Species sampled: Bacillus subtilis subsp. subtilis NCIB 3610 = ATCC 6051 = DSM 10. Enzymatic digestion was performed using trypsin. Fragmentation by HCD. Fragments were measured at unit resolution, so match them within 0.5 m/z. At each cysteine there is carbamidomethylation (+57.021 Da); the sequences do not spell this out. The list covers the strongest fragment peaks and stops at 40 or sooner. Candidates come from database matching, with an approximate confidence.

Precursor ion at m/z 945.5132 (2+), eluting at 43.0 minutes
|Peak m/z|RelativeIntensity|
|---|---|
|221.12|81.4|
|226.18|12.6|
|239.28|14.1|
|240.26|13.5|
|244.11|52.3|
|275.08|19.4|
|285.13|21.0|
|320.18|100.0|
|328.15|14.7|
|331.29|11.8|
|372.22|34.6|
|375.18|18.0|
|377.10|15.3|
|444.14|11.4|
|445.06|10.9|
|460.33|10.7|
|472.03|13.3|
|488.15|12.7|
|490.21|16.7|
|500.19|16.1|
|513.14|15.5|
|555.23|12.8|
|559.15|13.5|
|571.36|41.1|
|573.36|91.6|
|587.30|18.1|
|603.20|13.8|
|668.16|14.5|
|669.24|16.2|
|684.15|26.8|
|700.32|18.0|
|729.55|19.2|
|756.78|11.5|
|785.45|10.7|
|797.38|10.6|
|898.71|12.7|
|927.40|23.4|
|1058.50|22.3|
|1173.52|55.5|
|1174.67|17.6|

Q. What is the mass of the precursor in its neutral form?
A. In daltons, 1889.012, from (m/z − 1.00728) × 2.

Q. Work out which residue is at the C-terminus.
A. Lysine (K)

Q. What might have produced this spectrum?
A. GYVLGNIDCTIIAQKPK, probability 99%

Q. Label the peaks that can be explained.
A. 244.11 y2; 372.22 y3; 500.19 y4; 571.36 y5; 684.15 y6; 797.38 y7; 898.71 y8; 1058.50 y9; 1173.52 y10; 729.55 y13^2; 221.12 b2; 320.18 b3; 490.21 b5; 226.18 y2-H2O; 472.03 b5-H2O; 700.32 b7-NH3; 587.30 b6-NH3 or y10^2; 1174.67 y10+i

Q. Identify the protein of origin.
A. 2-C-methyl-D-erythritol 2,4-cyclodiphosphate synthase (ispF, Q06756), residues 89 to 105.

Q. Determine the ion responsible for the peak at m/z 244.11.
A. m/z 244.11, ion y2, the last 2 residues (PK), charge 1+.